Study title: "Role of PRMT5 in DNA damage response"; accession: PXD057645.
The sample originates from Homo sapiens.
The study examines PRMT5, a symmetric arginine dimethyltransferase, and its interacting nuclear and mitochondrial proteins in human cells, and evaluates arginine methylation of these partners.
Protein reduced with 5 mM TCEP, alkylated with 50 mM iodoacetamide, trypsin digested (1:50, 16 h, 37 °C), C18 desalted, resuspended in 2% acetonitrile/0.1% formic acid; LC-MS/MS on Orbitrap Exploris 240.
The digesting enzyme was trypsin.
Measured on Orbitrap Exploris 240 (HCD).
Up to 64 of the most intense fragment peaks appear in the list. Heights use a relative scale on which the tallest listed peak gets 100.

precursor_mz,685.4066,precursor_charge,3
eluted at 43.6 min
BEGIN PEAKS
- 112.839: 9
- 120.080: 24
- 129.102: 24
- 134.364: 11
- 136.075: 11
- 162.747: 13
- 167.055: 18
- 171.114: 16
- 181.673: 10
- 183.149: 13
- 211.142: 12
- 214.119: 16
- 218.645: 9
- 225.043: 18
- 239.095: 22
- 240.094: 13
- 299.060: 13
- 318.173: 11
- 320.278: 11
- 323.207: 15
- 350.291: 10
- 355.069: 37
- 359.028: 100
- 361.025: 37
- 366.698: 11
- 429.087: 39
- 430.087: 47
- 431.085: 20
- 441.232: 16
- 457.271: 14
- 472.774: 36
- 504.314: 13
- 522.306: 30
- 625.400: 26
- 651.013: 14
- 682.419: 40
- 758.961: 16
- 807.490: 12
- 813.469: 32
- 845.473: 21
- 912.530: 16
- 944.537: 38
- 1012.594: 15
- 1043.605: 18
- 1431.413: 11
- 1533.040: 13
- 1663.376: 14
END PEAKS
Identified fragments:
625.400,y6
682.419,y7
813.469,y8
912.530,y9
758.961,y15(2+)
807.490,y16(2+)
441.232,b4
845.473,b8
944.537,b9
1043.605,b10
129.102,y1-H2O
171.114,a2
323.207,PPK internal
504.314,PPPIV internal
Hits: {"TPLEPPPIVVVVMGPPKVGK": "85%", "other": "15%"}
Modifications: none; Mass error: -1.5 ppm; Intensity explained: 31%; Backbone bonds with an ion: 9 of 19; Species: Homo sapiens; Precursor neutral mass: 2053.198 Da; Stretches of unproven order: T1-E4, P6-I8, P15-K20